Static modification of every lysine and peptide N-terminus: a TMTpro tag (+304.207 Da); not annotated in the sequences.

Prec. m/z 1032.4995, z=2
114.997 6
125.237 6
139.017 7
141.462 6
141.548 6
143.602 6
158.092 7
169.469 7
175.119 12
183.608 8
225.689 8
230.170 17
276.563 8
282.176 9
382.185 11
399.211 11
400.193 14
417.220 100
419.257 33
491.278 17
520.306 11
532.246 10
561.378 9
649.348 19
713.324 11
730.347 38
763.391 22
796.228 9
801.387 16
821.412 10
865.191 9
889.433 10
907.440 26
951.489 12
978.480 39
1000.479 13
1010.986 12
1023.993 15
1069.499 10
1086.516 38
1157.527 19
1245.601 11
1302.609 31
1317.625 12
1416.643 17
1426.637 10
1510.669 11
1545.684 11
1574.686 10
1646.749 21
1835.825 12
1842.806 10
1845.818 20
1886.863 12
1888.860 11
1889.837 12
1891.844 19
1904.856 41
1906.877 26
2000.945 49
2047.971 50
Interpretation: NTENGSAPSTAPTDQNR (99%)
PTMs: only the fixed ones | Precursor error: +0.2 ppm | Cleavages seen: 11 of 16 | Organism: Mus musculus | Observed mass: 2062.984 Da
Ion assignments:
y1-NH3+ 158.09
y1+ 175.12
y3-H2O+ 399.21
y3-NH3+ 400.19
y3+ 417.22
b1+ 419.26
b2+ 520.31
y4+ 532.25
b3+ 649.35
y6-NH3+ 713.32
y6+ 730.35
b4+ 763.39
y7+ 801.39
b6-H2O+ 889.43
b6+ 907.44
b7+ 978.48
prec-NH3++ 1023.99
y10-NH3+ 1069.50
y10+ 1086.52
b10-H2O+ 1245.60
b11-NH3+ 1317.63

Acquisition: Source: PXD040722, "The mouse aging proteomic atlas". Sample source (organism): Mus musculus. Conditions of this sample: strain: C57BL/6J; genotype: wild type; mixed in run: ages 6, 15, 24 and 30 months. The peptides come from proteins digested with trypsin. Data were collected on Orbitrap Fusion Lumos.